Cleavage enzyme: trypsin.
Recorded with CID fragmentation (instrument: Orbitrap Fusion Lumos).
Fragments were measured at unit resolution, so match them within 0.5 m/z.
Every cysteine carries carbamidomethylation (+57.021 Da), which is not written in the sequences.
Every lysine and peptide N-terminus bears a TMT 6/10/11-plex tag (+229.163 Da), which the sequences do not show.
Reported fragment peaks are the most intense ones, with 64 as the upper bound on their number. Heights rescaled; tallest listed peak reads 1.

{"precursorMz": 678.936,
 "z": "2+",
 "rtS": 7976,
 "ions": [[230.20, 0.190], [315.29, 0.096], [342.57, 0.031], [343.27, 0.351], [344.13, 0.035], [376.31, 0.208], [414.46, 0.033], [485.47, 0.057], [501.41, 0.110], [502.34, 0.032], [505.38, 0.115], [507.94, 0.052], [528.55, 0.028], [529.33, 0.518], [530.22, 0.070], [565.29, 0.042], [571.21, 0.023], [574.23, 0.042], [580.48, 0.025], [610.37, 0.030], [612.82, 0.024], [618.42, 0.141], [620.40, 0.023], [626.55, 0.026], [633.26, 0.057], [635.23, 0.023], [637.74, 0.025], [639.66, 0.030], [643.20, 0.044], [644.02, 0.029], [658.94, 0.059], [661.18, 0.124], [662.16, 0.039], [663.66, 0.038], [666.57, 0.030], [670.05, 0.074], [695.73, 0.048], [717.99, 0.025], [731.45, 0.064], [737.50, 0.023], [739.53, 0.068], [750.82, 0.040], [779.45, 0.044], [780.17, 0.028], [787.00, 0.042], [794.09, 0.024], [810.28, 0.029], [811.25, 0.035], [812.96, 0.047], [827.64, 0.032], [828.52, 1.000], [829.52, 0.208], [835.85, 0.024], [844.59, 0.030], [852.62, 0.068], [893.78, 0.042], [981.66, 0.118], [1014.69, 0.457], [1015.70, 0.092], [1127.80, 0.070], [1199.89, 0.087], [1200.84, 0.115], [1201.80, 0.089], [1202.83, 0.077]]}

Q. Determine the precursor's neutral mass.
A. 1355.857 Da; that is (m/z − 1.00728) times 2.

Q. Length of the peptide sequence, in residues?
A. A total of 7 residues.

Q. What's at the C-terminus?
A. K = lysine.

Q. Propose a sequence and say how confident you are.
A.
1) LWPLIEK (probable, 95%)

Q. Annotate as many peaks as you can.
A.
* 315.29 = a1
* 343.27 = b1
* 376.31 = y1
* 501.41 = a2
* 505.38 = y2
* 507.94 = y6++
* 529.33 = b2
* 530.22 = b2 isotope
* 618.42 = y3
* 626.55 = b3
* 670.05 = p-H2O++
* 731.45 = y4
* 739.53 = b4
* 828.52 = y5
* 829.52 = y5 isotope
* 852.62 = b5
* 981.66 = b6
* 1014.69 = y6
* 1015.70 = y6 isotope

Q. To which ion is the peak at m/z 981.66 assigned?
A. The peak at m/z 981.66 is the ion b6, which here means the first 6 residues (LWPLIE), charge 1+.

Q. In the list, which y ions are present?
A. y1, y2, y3, y4, y5 and y6.

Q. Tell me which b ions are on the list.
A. b1, b2, b3, b4, b5 and b6.